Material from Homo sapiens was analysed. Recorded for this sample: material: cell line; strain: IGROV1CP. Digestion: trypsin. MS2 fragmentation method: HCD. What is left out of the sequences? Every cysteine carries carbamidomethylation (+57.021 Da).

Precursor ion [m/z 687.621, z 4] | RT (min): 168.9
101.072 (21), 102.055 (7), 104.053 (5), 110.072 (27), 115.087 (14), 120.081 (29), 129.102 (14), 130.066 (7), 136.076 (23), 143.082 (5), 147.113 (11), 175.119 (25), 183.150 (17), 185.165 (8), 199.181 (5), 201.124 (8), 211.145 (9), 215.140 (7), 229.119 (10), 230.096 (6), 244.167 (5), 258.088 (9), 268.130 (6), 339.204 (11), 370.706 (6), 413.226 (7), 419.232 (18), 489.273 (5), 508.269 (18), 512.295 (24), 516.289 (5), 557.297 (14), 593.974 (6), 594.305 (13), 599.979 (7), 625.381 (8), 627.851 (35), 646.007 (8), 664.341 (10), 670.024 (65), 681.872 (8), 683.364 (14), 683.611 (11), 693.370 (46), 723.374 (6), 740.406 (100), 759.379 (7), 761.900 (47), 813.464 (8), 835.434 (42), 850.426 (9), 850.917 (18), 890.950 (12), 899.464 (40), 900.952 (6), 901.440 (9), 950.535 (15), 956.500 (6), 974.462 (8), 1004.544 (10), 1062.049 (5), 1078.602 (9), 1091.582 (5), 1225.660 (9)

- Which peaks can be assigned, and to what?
  175.12 (y1 +R); 813.46 (y8); 627.85 (y12(2+)); 693.37 (y13(2+) +M); 761.90 (y14(2+) +H); 508.27 (y14(3+)); 835.43 (y15(2+) +F); 557.30 (y15(3+)); 899.46 (y16(2+) +Q); 599.98 (y16(3+)); 670.02 (y18(3+) +PL); 1062.05 (y19(2+) +D); 413.23 (b4); 512.30 (b5 +V); 625.38 (b6 +I); 740.41 (b7 +D); 370.71 (b7(2+)); 419.23 (b8(2+) +P); 950.54 (b9 +L); 1078.60 (b10 +Q); 681.87 (b12(2+) +FH); 890.95 (y16-NH3(2+)); 723.37 (b7-NH3); 683.36 (precursor-NH3(4+)); 115.09 (AA-CO internal); 143.08 (AA internal); 183.15 (PL-CO internal); 201.12 (VT internal); 211.15 (PL internal); 229.12 (ID internal); 339.20 (PLQ internal); 101.07 (imm Q); 102.06 (imm E); 104.05 (imm M); 110.07 (imm H); 120.08 (imm F); 683.61 (precursor-NH3(4+) isotope)

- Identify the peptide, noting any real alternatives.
  1) RNAAVIDPLQFHMGVERPGVTNVAR, probability 99%

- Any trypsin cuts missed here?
  Yes, 1; the enzyme did not cut after R1.

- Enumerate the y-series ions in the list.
  y1, y8, y12, y13, y14, y15, y16, y18 and y19.

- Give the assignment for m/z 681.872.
  m/z 681.872: b12(2+), the first 12 residues (RNAAVIDPLQFH), charge 2+.

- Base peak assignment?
  The ion observed at m/z 740.406 is b7. It represents the first 7 residues (RNAAVID), charge 1+.